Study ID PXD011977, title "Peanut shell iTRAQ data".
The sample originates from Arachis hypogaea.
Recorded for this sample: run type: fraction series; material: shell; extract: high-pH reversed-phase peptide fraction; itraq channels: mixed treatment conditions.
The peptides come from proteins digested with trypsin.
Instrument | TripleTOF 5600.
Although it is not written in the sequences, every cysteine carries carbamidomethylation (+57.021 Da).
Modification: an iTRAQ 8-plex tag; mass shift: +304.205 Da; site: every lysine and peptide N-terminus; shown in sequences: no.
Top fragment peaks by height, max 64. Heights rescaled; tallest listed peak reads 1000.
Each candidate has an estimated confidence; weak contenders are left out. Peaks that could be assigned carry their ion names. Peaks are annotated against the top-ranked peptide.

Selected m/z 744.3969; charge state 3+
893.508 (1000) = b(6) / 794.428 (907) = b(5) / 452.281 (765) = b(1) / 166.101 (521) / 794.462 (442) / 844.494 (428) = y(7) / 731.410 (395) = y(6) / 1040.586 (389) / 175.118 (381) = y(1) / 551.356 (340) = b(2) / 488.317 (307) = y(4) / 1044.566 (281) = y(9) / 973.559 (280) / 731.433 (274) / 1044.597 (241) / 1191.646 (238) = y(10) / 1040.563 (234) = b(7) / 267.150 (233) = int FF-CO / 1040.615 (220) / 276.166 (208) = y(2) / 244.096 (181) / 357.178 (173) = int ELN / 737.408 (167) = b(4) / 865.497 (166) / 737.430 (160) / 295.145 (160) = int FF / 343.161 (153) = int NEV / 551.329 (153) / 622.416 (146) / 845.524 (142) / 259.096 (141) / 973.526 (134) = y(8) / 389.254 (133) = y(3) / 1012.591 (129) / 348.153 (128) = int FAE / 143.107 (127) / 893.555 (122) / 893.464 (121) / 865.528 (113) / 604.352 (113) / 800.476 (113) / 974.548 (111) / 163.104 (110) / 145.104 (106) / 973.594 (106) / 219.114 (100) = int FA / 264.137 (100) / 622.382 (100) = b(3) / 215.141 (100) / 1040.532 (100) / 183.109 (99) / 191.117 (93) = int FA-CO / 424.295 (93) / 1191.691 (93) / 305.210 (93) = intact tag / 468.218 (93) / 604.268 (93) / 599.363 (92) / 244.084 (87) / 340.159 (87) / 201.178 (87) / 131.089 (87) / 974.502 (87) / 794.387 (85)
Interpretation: FVADGVFFAELNEVLTR [very strong]
Intensity explained: 54%
Backbone bonds with an ion: 15 of 16
Precursor neutral mass: 2230.169 Da
Order not shown by the fragments: N12-E13